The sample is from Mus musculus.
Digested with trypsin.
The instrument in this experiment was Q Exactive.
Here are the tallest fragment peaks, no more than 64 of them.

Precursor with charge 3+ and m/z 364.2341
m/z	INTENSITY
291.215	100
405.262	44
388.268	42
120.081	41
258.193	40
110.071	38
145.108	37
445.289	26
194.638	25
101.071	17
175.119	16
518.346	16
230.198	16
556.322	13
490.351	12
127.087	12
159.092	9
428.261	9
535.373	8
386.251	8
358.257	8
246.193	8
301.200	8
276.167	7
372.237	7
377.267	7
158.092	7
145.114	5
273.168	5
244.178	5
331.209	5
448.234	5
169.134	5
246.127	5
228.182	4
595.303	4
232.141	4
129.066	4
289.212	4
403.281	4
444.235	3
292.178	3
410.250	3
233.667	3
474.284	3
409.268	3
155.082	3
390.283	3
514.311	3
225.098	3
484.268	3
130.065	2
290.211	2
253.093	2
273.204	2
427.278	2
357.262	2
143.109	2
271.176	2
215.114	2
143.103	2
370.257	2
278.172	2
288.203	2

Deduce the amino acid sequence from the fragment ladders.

Precursor record: m/z 364.2341 | charge 3+ | neutral mass 1089.680 Da.

Reading the y ions from the C-terminus, with water plus a proton (19.018) as the start:
y1 291.215: +272.197 = K(+144.10)
y2 388.268: +97.053 = P
y3 445.289: +57.021 = G
Whole peptide (MH+) minus the last y ion: 645.40 = an unresolved gap

Reading the b ions from the N-terminus, with a proton (1.007) as the start:
b1 258.193: +257.186 = L/I with the terminal +144.10
b2 405.262: +147.069 = F
b3 518.346: +113.084 = L/I

Across the two ladders, b 518.346 to the complement of y 445.289: 128.06 = Q

Match = (+144.10)-LFLQGPK(+144.10), mass (calc.) = 1089.679 Da. The ladders do not distinguish L from I.

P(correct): 95%
Labelled peaks:
ion	m/z
immonium Q	101.07
immonium F	120.08
int GP-CO	127.09
intact tag	145.11
int GP	155.08
y2++	194.64
a1+	230.20
b1+	258.19
y1-H2O+	273.20
y1+	291.22
y2-H2O+	370.26
a2+	377.27
y2+	388.27
b2+	405.26
y3-H2O+	427.28
y3-NH3+	428.26
y3+	445.29
a3+	490.35
b3+	518.35
y4-NH3+	556.32